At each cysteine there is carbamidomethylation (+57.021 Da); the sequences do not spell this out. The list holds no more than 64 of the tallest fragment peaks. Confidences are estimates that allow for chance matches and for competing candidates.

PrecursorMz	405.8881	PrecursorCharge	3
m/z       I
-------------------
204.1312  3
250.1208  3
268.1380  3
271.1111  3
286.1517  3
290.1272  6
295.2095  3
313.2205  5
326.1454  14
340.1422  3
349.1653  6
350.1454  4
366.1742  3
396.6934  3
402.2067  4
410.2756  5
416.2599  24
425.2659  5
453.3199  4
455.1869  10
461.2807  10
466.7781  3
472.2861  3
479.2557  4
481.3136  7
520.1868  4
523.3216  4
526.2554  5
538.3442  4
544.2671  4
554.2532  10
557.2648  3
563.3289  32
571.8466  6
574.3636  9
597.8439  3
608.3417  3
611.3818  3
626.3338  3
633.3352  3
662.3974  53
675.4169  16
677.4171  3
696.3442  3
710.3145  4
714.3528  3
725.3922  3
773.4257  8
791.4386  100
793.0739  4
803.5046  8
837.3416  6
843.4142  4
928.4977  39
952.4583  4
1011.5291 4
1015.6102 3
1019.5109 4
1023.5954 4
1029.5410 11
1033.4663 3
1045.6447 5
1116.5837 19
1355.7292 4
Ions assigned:
* 286.15 = y2-NH3+
* 326.15 = int STH
* 366.17 = int HEV
* 416.26 = y3+
* 455.19 = int STHE
* 554.25 = b5+
* 563.33 = y4+
* 662.40 = y5+
* 773.43 = y6-H2O+
* 791.44 = y6+
* 928.50 = y7+
* 1011.53 = y8-H2O+
* 1029.54 = y8+
* 1116.58 = y9+
ID: VSTHEVFLQR
Conf.: very high, 99%
Other candidates: nothing close
Elemental formula: C54H86N16O16
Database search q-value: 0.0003
Source protein: Sorting nexin-5 (Snx5, Q9D8U8)
Organism: Mus musculus
Observed mass: 1214.642 Da
Stretches of unproven order: L8-R10

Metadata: Sampled organism(s): Mus musculus. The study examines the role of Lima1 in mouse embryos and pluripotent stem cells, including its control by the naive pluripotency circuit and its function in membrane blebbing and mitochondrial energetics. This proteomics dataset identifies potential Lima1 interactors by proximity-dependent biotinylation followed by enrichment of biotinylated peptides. Sample conditions: treatment: proximity-dependent biotinylation of Lima1 interactors; extract: anti-biotin antibody enrichment of biotinylated peptides. The protein sample was treated with trypsin for digestion. Acquired on timsTOF Pro. Fragment m/z values are singly charged equivalents where a charge could be assigned, and as recorded otherwise.